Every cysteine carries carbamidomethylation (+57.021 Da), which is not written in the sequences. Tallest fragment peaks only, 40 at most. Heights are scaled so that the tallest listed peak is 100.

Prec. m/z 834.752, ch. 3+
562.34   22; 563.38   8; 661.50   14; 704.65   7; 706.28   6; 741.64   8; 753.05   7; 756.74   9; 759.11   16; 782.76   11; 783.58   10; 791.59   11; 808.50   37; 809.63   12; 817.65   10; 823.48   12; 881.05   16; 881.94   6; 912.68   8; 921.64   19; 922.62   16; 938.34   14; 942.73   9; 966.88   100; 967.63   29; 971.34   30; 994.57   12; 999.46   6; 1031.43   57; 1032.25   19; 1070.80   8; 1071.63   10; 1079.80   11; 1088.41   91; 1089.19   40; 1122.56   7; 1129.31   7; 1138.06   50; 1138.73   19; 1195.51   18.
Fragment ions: 562.34 (y_6), 661.50 (y_7 +V), 808.50 (y_8 +F), 706.28 (y_13 2+), 756.74 (y_14 2+ +T), 938.34 (y_17 2+ +DTF), 966.88 (y_18 2+ +G), 1031.43 (y_19 2+ +E), 1088.41 (y_20 2+ +N), 1138.06 (y_21 2+ +V), 759.11 (y_21 3+), 1195.51 (y_22 2+ +D), 971.34 (b_17 2+), 999.46 (b_18 2+ +G), 912.68 (b_16-H2O 2+), 921.64 (y_9 or b_16 2+), 563.38 (y_6 iso1), 809.63 (y_8 iso1)
Peptide call: LDVNEGDTFTFDKVLFVGGDSVK (confident, 99%)
Monoisotopic mass: 2501.2326 Da
Share of listed intensity explained: 64%
Protein match: Large ribosomal subunit protein bL21 (rplU, A6QHI9)
Protein positions: 25-47
Organism: Staphylococcus aureus
Measured neutral mass: 2501.234 Da

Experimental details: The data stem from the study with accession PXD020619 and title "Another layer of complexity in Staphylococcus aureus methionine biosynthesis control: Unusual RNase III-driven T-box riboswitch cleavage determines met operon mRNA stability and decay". The sample under study is from Staphylococcus aureus subsp. aureus str. Newman. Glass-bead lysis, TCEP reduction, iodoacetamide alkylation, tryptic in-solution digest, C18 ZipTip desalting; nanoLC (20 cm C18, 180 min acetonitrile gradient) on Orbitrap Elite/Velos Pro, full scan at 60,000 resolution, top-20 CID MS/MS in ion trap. enzyme=trypsin. Fragment tolerance: 0.5 m/z.